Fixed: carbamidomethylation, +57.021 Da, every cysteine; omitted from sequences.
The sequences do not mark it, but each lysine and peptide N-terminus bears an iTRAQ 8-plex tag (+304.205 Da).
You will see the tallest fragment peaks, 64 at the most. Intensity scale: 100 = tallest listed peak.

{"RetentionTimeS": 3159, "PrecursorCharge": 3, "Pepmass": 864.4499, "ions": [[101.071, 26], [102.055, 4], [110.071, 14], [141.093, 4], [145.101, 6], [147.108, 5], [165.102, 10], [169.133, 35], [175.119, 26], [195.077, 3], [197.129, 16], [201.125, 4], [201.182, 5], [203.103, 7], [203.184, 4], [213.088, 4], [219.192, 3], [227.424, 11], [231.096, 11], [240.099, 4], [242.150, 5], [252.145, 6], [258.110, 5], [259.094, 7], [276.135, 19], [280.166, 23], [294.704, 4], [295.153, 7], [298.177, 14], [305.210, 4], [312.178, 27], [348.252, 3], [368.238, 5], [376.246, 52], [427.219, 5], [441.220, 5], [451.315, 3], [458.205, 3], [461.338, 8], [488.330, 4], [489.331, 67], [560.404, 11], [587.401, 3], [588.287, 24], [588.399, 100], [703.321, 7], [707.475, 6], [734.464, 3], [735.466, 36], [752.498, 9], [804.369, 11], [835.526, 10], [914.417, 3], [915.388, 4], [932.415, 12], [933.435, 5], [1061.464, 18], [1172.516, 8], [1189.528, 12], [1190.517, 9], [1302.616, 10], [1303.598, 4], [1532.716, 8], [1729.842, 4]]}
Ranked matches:
- ALVFQPVTELQEQTDFEHR: almost certain, 99%
Chemical formula: C109[13C]7H179N30[15N]O36
Monoisotopic mass: 2590.3334 Da
Precursor mass error: -2.1 ppm
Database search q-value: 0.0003
Observed mass: 2590.328 Da
Stretches of unproven order: Q5-V7, T8-E9
Peak assignments: imm. Q = 101.071, imm. E = 102.055, imm. H = 110.071, int. PV-CO = 169.133, y(1) = 175.119, int. PV = 197.129, int. VT = 201.125, int. TE-CO = 203.103, int. TE-H2O = 213.088, int. TE = 231.096, int. QE-H2O = 240.099, int. LQ = 242.150, int. QE = 258.110, int. FQ = 276.135, int. PVT-H2O = 280.166, y(2)-NH3 = 295.153, int. PVT = 298.177, cleaved tag = 305.210, y(2) = 312.178, a(1) = 348.252, b(1) = 376.246, int. PVTE = 427.219, y(3) = 441.220, y(7)-NH3^2 = 458.205, a(2) = 461.338, b(2) = 489.331, a(3) = 560.404, y(4) = 588.287, b(3) = 588.399, y(5) = 703.321, a(4) = 707.475, b(4) = 735.466, y(6) = 804.369, y(7)-H2O = 914.417, y(7)-NH3 = 915.388, y(7) = 932.415, y(8) = 1061.464, y(9)-NH3 = 1172.516, y(9) = 1189.528, y(10) = 1302.616, y(12) = 1532.716

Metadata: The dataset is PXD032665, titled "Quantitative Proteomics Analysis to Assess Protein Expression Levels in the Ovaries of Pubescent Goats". Sampled organism(s): Capra hircus. Sample details: strain: Anhui white goat; material: ovary; itraq mix: prepubertal and pubertal ovaries. The digesting enzyme was trypsin. The instrument used was Q Exactive HF.